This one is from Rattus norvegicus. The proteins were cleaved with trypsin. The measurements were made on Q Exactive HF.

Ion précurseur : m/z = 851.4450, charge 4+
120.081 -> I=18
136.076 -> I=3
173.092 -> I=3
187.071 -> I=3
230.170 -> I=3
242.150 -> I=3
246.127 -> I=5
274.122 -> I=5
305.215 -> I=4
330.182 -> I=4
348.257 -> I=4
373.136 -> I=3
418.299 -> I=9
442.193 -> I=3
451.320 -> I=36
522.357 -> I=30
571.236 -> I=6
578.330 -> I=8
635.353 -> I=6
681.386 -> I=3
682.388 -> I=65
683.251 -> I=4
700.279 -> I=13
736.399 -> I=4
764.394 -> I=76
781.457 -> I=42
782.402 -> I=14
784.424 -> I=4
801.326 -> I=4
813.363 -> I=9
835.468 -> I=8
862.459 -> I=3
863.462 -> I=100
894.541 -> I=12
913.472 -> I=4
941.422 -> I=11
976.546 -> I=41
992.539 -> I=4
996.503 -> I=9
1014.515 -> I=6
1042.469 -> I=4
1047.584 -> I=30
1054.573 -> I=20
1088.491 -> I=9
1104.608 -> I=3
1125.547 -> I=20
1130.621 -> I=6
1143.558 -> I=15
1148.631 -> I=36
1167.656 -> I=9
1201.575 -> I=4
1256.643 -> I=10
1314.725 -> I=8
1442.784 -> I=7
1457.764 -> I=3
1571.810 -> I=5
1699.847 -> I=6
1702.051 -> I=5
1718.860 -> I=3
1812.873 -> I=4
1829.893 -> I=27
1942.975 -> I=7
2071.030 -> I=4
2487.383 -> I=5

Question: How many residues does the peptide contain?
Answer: A total of 24 residues.

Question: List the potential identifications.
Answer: (tmtpro)-LC(cam)GEVLATPTENEEIQFLC(cam)IVC(cam)AK(tmtpro) (very strong, 99%)

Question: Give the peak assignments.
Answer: immonium F = 120.081, int. AT = 173.092, int. GE = 187.071, int. IQ = 242.150, int. LC(cam)-CO = 246.127, int. LC(cam) = 274.122, tag ion = 305.215, int. ENE = 373.136, b1 = 418.299, int. PTEN = 442.193, y1 = 451.320, y2 = 522.357, int. PTENE = 571.236, b2 = 578.330, b3 = 635.353, y3 = 682.388, int. PTENEE = 700.279, a4 = 736.399, b4 = 764.394, y4 = 781.457, a5 = 835.468, b5 = 863.462, y5 = 894.541, b6 = 976.546, b7 = 1047.584, y6 = 1054.573, b8-H2O = 1130.621, b8 = 1148.631, y7 = 1167.656, y8 = 1314.725, y9 = 1442.784, b11-H2O = 1457.764, b12-H2O = 1571.810, b13 = 1718.860, b14-H2O = 1829.893, b15-H2O = 1942.975, b16-H2O = 2071.030

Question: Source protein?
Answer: FHF complex subunit HOOK interacting protein 2A (Fhip2a, D4A3I5), residues 170 to 193.

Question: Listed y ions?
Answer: y1, y2, y3, y4, y5, y6, y7, y8 and y9.